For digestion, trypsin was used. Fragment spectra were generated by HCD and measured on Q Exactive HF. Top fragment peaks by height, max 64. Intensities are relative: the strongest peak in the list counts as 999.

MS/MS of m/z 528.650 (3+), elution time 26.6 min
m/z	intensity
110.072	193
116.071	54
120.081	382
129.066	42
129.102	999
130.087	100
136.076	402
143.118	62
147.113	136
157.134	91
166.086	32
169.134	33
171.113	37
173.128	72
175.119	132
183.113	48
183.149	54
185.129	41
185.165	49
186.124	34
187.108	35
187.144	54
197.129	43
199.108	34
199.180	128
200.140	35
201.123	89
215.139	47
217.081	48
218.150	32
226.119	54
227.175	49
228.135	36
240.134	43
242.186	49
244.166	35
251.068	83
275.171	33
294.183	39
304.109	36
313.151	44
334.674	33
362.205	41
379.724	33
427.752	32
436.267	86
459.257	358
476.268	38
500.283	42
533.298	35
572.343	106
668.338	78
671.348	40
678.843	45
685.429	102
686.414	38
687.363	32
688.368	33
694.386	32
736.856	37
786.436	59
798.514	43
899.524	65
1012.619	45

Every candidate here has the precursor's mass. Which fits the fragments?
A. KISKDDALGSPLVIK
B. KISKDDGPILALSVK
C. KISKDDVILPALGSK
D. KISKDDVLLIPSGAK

Option D.

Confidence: near certain
What each peak is: y1-H2O at 129.102; y5 at 459.257; y1 at 147.113; b5 at 572.343; y7 at 685.429; y1-NH3 at 130.087; y2-NH3 at 201.123; b8 at 899.524; b7 at 786.436; b2 at 242.186; b9 at 1012.619; internal-PSGA at 313.151; y8 at 798.514; y4 at 362.205; y2-H2O at 200.140; y3 at 275.171; b6 at 687.363; y2 at 218.150